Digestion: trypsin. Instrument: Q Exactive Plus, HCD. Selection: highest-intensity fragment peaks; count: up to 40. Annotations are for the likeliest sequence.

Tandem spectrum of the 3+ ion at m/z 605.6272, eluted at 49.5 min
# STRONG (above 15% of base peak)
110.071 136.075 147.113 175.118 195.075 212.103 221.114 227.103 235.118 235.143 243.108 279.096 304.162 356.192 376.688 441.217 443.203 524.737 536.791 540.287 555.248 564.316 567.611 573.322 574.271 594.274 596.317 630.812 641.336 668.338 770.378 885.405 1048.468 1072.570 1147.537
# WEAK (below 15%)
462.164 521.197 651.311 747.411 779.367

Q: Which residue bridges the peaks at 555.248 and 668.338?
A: The gap is 113.090, which matches leucine or isoleucine (L/I), residue mass 113.084.

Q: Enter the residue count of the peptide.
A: 15 residues.

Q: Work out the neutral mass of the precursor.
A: 1813.860 Da. Working: subtract the proton mass 1.00728 from the m/z, then multiply by 3.

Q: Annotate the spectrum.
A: y1+ at 175.12, y2+ at 304.16, y3+ at 441.22, y3++ at 221.11, y4+ at 540.29, y5+ at 641.34, y6+ at 770.38, y7+ at 885.41, y7++ at 443.20, y8+ at 1048.47, y8++ at 524.74, y9+ at 1147.54, y9++ at 574.27, y10++ at 630.81, y14+++ at 567.61, b2+ at 212.10, b5+ at 555.25, b6+ at 668.34, y6-H2O++ at 376.69, b2-NH3+ at 195.08, b6-NH3+ at 651.31, internal NQ at 243.11, internal YD at 279.10, internal NQI at 356.19, imm(H) at 110.07, imm(Y) at 136.08

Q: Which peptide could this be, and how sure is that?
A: NPTNQIVYDETVHER [99%]